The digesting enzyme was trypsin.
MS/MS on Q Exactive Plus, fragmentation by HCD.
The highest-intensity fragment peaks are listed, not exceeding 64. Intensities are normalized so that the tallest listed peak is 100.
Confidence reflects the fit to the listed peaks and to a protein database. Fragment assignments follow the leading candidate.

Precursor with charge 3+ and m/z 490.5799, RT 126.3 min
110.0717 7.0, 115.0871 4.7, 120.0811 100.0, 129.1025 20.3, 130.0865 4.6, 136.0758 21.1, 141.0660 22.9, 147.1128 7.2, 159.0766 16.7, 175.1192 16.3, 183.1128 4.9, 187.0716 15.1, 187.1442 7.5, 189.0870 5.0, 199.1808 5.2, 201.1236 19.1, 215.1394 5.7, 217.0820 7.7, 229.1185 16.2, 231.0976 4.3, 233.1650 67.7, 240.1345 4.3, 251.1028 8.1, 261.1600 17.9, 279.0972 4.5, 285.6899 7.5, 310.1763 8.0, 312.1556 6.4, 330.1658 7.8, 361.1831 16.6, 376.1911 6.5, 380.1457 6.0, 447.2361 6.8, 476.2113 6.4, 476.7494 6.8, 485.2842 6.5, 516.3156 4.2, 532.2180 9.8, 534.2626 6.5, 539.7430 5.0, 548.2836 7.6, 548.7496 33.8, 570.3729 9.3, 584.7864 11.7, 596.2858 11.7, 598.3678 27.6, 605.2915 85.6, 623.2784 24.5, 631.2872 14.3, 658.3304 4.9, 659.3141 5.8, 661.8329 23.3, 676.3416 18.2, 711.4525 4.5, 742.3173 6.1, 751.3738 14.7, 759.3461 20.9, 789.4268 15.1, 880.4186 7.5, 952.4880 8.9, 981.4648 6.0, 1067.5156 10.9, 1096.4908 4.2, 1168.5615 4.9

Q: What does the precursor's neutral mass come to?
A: 1468.718 Da, obtained as 3 × (m/z − 1.00728).

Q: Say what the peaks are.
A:
y1: 175.1192
y3: 361.1831
y4: 476.2113
y5: 623.2784
y6: 751.3738
y6++: 376.1911
y7: 880.4186
y8: 981.4648
y9: 1096.4908
y9++: 548.7496
y10++: 605.2915
y11++: 661.8329
b2: 261.1600
y9-H2O++: 539.7430
y10-H2O++: 596.2858
a2: 233.1650
internal GE-CO: 159.0766
internal GE: 187.0716
internal DT-CO: 189.0870
internal LD-CO: 201.1236
internal DT: 217.0820
internal LD: 229.1185
internal TE: 231.0976
internal LDT-H2O: 312.1556
internal LDT: 330.1658
immonium F: 120.0811

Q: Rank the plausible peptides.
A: FLLDTEKFDGER (99%)
Likely also present: IRTNLLQVC[Nethylmaleimide]ER (3+, m/z 490.60): b4 485.2842, y3 532.2180, b5 598.3678, y4 631.2872, b6 711.4525, y5 759.3461